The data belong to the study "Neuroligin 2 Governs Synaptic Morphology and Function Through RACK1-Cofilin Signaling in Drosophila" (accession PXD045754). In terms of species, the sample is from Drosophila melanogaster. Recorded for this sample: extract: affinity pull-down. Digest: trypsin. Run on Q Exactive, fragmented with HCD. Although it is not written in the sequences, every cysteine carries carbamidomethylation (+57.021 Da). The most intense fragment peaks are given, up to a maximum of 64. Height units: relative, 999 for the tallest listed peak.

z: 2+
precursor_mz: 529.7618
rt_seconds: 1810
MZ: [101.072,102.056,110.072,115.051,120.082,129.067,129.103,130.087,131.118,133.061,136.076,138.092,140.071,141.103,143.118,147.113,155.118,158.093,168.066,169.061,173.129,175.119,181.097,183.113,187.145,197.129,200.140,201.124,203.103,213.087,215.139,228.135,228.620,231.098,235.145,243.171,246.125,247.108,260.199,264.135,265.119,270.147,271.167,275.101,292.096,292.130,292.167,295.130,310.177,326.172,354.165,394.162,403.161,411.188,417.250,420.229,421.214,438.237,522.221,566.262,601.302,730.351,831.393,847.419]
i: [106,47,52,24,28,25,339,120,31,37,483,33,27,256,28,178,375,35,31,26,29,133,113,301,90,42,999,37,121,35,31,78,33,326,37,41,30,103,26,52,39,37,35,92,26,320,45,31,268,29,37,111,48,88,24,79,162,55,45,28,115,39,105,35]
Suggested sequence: NITEYQYK (99%)
Elemental formula: C48H71N11O16 | Calculated monoisotopic mass: 1057.5080 Da | Precursor mass error: +1.0 ppm | Explained intensity: 49% | Bond coverage: 6 of 7 | Protein's organism: Drosophila melanogaster | Observed mass: 1057.509 Da | Residues the ladder does not order: N1-I2
Fragment matches:
101.072 → immonium Q
102.056 → immonium E
129.103 → y1-H2O+
130.087 → y1-NH3+
136.076 → immonium Y
147.113 → y1+
200.140 → a2+
228.135 → b2+
292.167 → y2-H2O+
310.177 → y2+
394.162 → internal TEY
420.229 → y3-H2O+
421.214 → y3-NH3+
438.237 → y3+
522.221 → internal TEYQ
601.302 → y4+
730.351 → y5+
831.393 → y6+